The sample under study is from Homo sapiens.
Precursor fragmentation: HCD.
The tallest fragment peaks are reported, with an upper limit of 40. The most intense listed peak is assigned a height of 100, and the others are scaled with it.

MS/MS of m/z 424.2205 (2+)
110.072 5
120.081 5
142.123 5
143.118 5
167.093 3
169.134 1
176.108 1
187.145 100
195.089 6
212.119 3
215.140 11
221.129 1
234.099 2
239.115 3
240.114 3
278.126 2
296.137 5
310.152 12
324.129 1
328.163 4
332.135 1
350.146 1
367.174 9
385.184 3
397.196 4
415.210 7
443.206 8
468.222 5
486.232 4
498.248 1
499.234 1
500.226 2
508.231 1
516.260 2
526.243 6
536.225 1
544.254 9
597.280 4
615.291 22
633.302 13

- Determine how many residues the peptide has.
  Residue count: 8.

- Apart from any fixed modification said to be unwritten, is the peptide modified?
  The answer is no.

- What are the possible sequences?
  1) TIFTGHTA 0.98

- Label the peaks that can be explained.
  imm. H 110.072 | imm. F 120.081 | internal-GH-28 167.093 | a2 187.145 | internal-GH 195.089 | b2 215.140 | internal-HT 239.115 | internal-TGH-18 278.126 | internal-TGH 296.137 | y3-18 310.152 | y3 328.163 | y4-18 367.174 | y4 385.184 | internal-FTGH 443.206 | y5-18 468.222 | y5 486.232 | y6-18 615.291 | y6 633.302